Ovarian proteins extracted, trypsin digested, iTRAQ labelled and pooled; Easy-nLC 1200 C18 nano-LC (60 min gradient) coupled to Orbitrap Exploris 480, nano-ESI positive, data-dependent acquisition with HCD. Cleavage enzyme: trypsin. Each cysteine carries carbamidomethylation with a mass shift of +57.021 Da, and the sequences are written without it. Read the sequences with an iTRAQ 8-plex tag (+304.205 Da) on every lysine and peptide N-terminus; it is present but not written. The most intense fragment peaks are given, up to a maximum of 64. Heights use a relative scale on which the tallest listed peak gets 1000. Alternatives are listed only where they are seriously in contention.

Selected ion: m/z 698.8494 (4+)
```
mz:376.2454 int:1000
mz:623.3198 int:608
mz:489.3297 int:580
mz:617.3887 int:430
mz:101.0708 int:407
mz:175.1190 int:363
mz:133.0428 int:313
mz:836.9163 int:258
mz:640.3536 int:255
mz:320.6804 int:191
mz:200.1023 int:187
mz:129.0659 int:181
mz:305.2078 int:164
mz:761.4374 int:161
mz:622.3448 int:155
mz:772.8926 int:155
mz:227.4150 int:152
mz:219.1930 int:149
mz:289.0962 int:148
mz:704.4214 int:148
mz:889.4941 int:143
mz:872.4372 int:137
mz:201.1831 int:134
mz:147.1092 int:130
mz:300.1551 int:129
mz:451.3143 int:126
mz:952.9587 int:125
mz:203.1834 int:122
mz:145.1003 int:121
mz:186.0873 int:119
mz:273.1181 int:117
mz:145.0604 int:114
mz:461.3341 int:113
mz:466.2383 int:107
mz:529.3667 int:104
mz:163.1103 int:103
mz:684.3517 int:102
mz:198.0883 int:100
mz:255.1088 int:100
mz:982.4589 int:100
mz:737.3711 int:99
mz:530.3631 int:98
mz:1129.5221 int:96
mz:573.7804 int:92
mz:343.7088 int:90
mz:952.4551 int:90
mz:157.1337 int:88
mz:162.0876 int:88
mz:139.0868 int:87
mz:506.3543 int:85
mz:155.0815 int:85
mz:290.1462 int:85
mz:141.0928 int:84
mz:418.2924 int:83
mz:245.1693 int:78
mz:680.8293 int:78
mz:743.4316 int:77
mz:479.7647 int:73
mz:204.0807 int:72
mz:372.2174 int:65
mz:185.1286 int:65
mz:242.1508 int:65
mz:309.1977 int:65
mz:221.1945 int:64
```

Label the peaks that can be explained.
Imm-Q 101.0708 | int(AG) 129.0659 | Imm-C(cam) 133.0428 | int(SG) 145.0604 | int(AL-CO) 157.1337 | y1 175.1190 | int(AL) 185.1286 | int(GQ) 186.0873 | int(AGA) 200.1023 | int(LQ) 242.1508 | y2-NH3 273.1181 | int(QC) 289.0962 | y2 290.1462 | y7³⁺ 300.1551 | y5²⁺ 320.6804 | b1 376.2454 | a2 461.3341 | int(PPRD) 466.2383 | b2 489.3297 | y9²⁺ 573.7804 | b3 617.3887 | y5-H2O 622.3448 | y10²⁺ 623.3198 | y5 640.3536 | y11²⁺ 680.8293 | b4 704.4214 | y12²⁺ 737.3711 | b5-H2O 743.4316 | b5 761.4374 | y13²⁺ 772.8926 | y15²⁺ 836.9163 | y16²⁺ 872.4372 | b6 889.4941 | y17²⁺ 952.4551 | y17²⁺ isotope 952.9587 | y8-NH3 982.4589 | y9-NH3 1129.5221

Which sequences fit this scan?
ALQSGQCAGAALDVFTEEPPRDR
Match confidence: very high, 99%

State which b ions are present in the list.
b1, b2, b3, b4, b5 and b6.